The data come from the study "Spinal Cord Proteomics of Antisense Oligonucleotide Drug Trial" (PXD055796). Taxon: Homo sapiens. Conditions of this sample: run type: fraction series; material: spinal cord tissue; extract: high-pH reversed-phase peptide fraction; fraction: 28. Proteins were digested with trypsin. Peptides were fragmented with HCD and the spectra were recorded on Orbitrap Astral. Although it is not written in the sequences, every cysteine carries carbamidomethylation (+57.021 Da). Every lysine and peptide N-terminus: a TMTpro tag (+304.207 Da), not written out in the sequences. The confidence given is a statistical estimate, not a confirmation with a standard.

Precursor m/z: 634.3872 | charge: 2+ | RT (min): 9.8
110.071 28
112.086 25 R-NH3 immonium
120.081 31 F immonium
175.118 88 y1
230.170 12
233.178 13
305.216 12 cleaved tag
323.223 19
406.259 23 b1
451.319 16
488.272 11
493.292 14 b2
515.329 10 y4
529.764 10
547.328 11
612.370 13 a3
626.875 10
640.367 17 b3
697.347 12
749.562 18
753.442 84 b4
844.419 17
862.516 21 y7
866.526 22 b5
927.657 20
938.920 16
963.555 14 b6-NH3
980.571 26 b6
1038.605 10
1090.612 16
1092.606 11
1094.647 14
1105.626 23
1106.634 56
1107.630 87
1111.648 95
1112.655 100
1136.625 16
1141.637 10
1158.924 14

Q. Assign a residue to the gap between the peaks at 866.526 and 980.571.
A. Gap 114.045: asparagine (N), residue mass 114.043.

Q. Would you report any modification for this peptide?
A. No reportable modification.

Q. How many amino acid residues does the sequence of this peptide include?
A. It has 8 residues.

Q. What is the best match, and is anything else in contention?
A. TSFLLNLR - firm